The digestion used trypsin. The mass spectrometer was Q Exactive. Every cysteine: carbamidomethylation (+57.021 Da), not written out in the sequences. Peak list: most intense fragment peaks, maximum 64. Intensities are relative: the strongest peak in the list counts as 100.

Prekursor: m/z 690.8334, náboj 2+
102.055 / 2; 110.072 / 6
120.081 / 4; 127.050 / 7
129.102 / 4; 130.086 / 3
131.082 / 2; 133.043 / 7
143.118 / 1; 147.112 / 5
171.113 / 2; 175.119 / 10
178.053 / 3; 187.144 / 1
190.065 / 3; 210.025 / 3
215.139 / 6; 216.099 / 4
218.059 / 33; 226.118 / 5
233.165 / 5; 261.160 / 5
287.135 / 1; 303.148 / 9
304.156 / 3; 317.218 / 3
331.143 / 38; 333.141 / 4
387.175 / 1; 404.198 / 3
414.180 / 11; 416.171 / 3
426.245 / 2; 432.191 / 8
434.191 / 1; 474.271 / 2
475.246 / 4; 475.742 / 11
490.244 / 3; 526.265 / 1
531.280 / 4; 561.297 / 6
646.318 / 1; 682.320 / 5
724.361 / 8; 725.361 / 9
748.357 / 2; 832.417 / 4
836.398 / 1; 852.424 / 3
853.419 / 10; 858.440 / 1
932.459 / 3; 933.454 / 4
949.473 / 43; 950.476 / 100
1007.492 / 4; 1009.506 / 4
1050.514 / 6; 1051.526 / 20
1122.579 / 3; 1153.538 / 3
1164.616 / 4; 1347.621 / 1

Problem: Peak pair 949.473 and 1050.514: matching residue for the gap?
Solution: The match is threonine (T): gap 101.041, residue mass 101.048.

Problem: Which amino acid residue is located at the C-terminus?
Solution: Arginine, symbol R.

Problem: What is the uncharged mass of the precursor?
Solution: By the relation M = (m/z − 1.00728) × 2, M is 1379.652 Da.

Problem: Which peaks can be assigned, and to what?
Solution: immonium E = 102.055, a1 = 133.043, internal GL-CO = 143.118, internal GL = 171.113, y1 = 175.119, internal LT-CO = 187.144, a2 = 190.065, internal LT = 215.139, b2 = 218.059, internal PQ = 226.118, y2-NH3 = 287.135, a3 = 303.148, b3 = 331.143, a4 = 404.198, b4-H2O = 414.180, b4 = 432.191, y4 = 474.271, y8 2+ = 475.246, y5 = 561.297, internal PQYSGL = 646.318, prec-NH3 2+ = 682.320, y6 = 724.361, y7 = 852.424, y8-NH3 = 932.459, y8 = 949.473, y9 = 1050.514

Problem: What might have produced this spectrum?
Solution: CGLTPQYSGLER (99%)

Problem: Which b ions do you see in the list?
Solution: b2, b3 and b4.